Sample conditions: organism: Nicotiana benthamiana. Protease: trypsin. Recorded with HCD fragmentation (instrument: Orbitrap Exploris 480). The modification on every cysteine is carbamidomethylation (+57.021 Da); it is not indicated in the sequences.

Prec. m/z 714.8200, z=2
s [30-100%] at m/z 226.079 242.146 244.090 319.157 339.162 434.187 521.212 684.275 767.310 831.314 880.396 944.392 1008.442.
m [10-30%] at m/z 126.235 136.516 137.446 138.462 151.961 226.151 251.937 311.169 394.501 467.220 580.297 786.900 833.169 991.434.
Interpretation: ENLQLM(+15.99)YSDGDK (confidence 99%)
Formula: C59H93N15O24S | Calculated mass: 1427.6239 Da | Explained intensity: 73% | Stretches of unproven order: E1-N2, L3-Q4, G10-K12
Matched peaks: 226.079: b2-H2O, 242.146: int(LQ), 244.090: b2, 319.157: y3, 339.162: b3-H2O, 434.187: y4, 467.220: b4-H2O, 521.212: y5, 580.297: b5-H2O, 684.275: y6, 767.310: y7-CH4SO, 831.314: y7, 880.396: y8-CH4SO, 944.392: y8